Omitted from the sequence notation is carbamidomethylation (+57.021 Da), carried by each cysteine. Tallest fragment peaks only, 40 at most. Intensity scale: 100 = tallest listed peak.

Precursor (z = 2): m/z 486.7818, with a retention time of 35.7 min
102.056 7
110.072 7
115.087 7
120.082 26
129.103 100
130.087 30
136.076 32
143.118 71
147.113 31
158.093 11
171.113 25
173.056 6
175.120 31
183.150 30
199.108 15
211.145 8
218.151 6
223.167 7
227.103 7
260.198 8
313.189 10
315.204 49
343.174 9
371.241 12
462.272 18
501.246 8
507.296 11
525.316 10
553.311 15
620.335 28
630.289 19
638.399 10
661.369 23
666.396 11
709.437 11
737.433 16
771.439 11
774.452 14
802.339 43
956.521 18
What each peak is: y1-H2O = 129.103 | y3 = 315.204 | y1 = 147.113 | y1-NH3 = 130.087 | Imm-F = 120.082 | a2 = 171.113 | y6 = 661.369 | y4 = 462.272 | b2 = 199.108 | y7 = 774.452 | int. IAQ = 313.189 | y2 = 218.151
Call: TPIAQFPAK
Match confidence: very high, 99%
Modified residues: none; Molecular formula: C46H73N11O12; Monoisotopic mass: 971.5440 Da; Intensity explained: 43%; Cleavages seen: 6 of 8; Observed mass: 971.549 Da; Residues the ladder does not order: T1-P2, A4-Q5
Likely interfering peptide: EGRPIIAVGTTSVR/3 at m/z 485.95, with y1 = 175.120 | b3 = 343.174 | b5 = 553.311 | y6 = 620.335 | b6 = 666.396 | b7 = 737.433

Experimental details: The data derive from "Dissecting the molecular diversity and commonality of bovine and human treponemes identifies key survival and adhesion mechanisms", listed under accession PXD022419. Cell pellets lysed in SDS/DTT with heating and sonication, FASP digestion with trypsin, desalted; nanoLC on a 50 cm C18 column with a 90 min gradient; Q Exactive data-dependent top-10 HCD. Sample conditions: material: cell pellet. Enzyme used for proteolysis: trypsin. Tandem mass spectra were obtained on Q Exactive.